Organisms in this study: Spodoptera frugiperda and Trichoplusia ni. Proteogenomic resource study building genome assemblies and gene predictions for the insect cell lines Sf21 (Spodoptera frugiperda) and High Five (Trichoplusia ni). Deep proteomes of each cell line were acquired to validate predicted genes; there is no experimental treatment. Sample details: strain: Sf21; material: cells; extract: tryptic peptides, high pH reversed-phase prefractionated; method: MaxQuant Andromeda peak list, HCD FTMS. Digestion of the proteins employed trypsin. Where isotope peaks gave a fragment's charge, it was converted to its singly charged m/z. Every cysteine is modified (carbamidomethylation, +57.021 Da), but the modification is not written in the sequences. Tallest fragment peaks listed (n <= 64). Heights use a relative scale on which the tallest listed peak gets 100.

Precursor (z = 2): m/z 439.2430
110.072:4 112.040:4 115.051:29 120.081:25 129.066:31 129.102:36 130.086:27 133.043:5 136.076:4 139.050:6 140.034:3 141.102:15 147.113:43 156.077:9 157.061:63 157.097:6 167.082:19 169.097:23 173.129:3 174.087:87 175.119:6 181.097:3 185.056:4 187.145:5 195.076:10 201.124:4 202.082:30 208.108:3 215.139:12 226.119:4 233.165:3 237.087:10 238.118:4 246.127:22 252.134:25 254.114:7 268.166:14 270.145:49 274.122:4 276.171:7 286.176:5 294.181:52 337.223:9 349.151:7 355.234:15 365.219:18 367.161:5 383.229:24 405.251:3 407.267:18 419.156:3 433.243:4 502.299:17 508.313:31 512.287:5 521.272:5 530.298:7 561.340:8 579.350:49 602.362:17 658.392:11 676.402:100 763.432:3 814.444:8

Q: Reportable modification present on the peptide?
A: No, none to report.

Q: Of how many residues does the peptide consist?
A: 8 residues.

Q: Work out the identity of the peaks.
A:
* 147.11 = y1
* 294.18 = y2
* 407.27 = y3
* 508.31 = y4
* 579.35 = y5
* 676.40 = y6
* 763.43 = y7
* 202.08 = b2
* 129.10 = y1-H2O
* 130.09 = y1-NH3
* 276.17 = y2-H2O
* 561.34 = y5-H2O
* 658.39 = y6-H2O
* 185.06 = b2-NH3
* 174.09 = a2
* 141.10 = internal-PA-CO
* 169.10 = internal-PA
* 187.15 = internal-TL-CO
* 215.14 = internal-TL
* 252.13 = internal-PAT-H2O
* 268.17 = internal-ATL-H2O
* 270.15 = internal-PAT
* 286.18 = internal-ATL
* 383.23 = internal-PATL
* 433.24 = internal-ATLF
* 530.30 = internal-PATLF
* 120.08 = F immonium

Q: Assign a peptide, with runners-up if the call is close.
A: NSPATLFK, probability 0.99

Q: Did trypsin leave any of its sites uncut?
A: The peptide contains none.